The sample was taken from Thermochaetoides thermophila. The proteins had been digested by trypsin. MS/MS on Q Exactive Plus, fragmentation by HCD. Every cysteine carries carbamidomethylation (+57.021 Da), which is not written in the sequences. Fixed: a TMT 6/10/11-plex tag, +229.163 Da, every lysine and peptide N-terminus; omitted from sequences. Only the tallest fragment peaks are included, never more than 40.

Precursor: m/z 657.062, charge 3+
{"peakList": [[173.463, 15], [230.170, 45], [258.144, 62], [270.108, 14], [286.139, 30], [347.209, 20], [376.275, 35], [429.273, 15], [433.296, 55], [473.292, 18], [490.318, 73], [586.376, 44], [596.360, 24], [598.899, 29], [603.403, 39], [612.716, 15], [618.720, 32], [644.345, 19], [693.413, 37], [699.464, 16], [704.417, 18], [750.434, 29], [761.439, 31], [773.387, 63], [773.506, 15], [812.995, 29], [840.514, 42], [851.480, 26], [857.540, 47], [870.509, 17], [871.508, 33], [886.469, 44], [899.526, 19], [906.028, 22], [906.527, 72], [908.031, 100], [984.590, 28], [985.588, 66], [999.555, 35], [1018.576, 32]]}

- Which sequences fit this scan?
  - DGIEEILLPLKRD | confident

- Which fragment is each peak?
  y5 at 857.540, y5²⁺ at 429.273, y8²⁺ at 598.899, y12²⁺ at 812.995, b4 at 644.345, b5 at 773.387, b6 at 886.469, b7 at 999.555, b11²⁺ at 840.514, tag ion at 230.170

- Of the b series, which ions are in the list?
  b4, b5, b6, b7 and b11.

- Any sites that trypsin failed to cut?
  2; cleavage was missed after K11 and R12.

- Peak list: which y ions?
  y5, y8 and y12.

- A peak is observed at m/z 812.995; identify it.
  m/z: 812.995 | Ion: y12²⁺ | Description: the last 12 residues (GIEEILLPLKRD), charge 2+